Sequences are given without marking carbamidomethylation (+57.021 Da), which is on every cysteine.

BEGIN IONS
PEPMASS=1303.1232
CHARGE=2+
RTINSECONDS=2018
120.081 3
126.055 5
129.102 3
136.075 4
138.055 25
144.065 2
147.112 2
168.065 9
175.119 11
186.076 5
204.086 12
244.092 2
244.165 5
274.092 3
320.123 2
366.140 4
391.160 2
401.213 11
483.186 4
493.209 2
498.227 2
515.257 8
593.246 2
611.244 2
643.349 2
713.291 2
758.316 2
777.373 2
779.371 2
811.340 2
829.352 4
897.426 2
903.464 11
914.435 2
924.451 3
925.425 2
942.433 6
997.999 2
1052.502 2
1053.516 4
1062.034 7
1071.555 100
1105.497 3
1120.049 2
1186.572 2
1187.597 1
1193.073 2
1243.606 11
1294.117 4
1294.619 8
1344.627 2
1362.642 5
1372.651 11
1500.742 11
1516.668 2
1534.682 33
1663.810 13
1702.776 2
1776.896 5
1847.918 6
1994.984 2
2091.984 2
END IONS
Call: YGFDQFALYKEGDPAPYKNPER, 0.99
PTMs: none | Precursor mass error: +1.3 ppm | Share of listed intensity explained: 76% | Backbone bonds with an ion: 16 of 21 | From protein: Platelet glycoprotein VI (GP6, Q9HCN6) | Location: 138-159 | Taxon: Homo sapiens
Fragment ions:
- immonium F, 120.081
- immonium Y, 136.075
- y1, 175.119
- int(DQ), 244.092
- int(GFD), 320.123
- int(FDQ), 391.160
- y3, 401.213
- b4, 483.186
- y4-NH3, 498.227
- y4, 515.257
- b5, 611.244
- y5, 643.349
- b6, 758.316
- b7-H2O, 811.340
- b7, 829.352
- y7, 903.464
- a8, 914.435
- b8, 942.433
- y17++, 997.999
- y18-NH3++, 1053.516
- y18++, 1062.034
- y9, 1071.555
- b9, 1105.497
- y10, 1186.572
- y20++, 1193.073
- y11, 1243.606
- precursor-H2O++, 1294.117
- precursor-NH3++, 1294.619
- b11-H2O, 1344.627
- b11, 1362.642
- y12, 1372.651
- y13, 1500.742
- b13-H2O, 1516.668
- b13, 1534.682
- y14, 1663.810
- b15, 1702.776
- y15, 1776.896
- y16, 1847.918
- y17, 1994.984

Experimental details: Species sampled: Homo sapiens. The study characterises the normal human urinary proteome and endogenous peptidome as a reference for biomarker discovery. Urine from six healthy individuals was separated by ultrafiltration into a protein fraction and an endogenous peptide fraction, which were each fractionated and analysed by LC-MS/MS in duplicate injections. Sample details: material: urine; clinical group: healthy; extract: protein fraction (ultrafiltration retentate, digested); fraction: fraction 7-9; method: LC-MS/MS, Q Exactive. Fragmentation method: HCD.